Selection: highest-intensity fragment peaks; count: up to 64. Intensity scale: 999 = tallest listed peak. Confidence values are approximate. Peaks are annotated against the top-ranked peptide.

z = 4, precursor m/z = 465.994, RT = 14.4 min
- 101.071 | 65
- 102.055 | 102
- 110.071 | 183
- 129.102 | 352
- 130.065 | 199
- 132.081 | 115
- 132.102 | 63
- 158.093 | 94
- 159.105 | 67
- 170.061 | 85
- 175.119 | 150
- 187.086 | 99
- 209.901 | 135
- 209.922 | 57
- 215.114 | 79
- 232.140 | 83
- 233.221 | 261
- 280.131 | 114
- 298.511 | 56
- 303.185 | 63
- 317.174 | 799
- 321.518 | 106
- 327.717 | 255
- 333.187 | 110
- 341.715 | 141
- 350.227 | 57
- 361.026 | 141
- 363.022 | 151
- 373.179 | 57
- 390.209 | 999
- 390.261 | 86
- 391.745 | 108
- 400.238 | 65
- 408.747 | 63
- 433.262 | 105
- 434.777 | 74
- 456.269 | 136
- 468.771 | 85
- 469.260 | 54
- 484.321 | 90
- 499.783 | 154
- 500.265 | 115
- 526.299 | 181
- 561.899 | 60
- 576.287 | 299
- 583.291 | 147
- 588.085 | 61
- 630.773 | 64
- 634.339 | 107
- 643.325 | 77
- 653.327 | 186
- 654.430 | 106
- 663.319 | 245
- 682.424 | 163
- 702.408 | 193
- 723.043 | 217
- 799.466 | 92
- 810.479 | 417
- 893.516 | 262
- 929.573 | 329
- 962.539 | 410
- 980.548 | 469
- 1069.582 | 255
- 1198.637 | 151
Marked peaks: 101.071 Q immonium, 102.055 E immonium, 110.071 H immonium, 158.093 y1-NH3, 175.119 y1, 215.114 y2-NH3, 232.140 y2, 280.131 y5-NH3(2+), 333.187 y3, 341.715 b4(2+), 373.179 y4-NH3, 390.209 y4, 456.269 b6(2+), 499.783 b7(2+), 526.299 b8-H2O(2+), 576.287 y5, 634.339 b10-H2O(2+), 654.430 a4, 663.319 y6, 682.424 b4, 810.479 b5, 893.516 b6-H2O, 980.548 b7-H2O, 1198.637 b9
Leading candidate: [iTRAQ4plex]-K[iTRAQ4plex]AGHQTSAESWGTGR
ID confidence: firm, 99%
Lower-ranked matches: none close
Mods: an iTRAQ 4-plex tag on the N-terminus and an iTRAQ 4-plex tag on K1
Chemical formula: C73[13C]6H125N25[15N]2O25
Theoretical neutral mass: 1859.9482 Da
Intensity explained: 45%
Bonds covered: 10 of 14
Order not fixed by the main ion series: K1-H4, A8-E9

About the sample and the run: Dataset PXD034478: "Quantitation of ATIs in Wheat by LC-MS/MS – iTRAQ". Species in the dataset: Triticum aestivum and Triticum turgidum subsp. durum. Protein digestion was performed with trypsin. Acquired on Q Exactive HF.